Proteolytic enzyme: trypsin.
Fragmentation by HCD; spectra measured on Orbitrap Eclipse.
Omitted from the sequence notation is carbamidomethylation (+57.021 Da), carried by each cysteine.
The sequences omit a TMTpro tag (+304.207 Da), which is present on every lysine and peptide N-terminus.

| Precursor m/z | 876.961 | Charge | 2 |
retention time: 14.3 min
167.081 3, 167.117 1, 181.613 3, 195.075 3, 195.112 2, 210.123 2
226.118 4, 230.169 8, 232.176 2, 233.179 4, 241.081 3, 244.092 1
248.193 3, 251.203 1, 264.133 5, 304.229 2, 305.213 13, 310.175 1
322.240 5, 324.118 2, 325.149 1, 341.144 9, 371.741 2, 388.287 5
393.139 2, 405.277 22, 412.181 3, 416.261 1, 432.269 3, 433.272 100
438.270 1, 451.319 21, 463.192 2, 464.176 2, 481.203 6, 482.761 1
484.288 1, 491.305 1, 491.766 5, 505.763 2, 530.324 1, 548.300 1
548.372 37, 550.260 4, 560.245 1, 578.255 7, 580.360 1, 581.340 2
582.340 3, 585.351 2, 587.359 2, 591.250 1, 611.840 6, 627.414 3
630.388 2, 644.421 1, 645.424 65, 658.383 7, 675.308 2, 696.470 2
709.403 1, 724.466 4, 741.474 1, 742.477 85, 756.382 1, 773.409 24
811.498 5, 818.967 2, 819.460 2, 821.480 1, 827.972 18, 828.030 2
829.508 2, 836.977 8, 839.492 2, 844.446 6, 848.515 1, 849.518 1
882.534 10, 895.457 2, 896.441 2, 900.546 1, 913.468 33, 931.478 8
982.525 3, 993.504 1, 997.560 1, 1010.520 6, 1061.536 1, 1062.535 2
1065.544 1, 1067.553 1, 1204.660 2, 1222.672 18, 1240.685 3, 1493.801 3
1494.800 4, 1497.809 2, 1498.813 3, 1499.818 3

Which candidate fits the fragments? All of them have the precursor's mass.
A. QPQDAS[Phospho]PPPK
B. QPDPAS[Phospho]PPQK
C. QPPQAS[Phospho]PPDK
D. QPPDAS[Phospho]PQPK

QPQDAS[Phospho]PPPK (A).

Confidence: very strong
Fragment annotation: {"int PP-CO": 167.117, "int PP": 195.112, "int PQ": 226.118, "int QD": 244.092, "cleaved tag": 305.213, "int PQD": 341.144, "a1": 405.277, "int PQDA": 412.181, "b1": 433.272, "y1": 451.319, "b2": 530.324, "y2": 548.372, "y9-H3PO4²⁺": 611.840, "y3-H2O": 627.414, "a3": 630.388, "y3": 645.424, "b3": 658.383, "y4-H2O": 724.466, "y4": 742.477, "b4-NH3": 756.382, "b4": 773.409, "y5-H3PO4": 811.498, "parent-H3PO4²⁺": 827.972, "b5": 844.446, "y6-H3PO4": 882.534, "b6-H3PO4": 913.468, "y7-H3PO4": 997.560, "b7-H3PO4": 1010.520, "y9-H3PO4": 1222.672}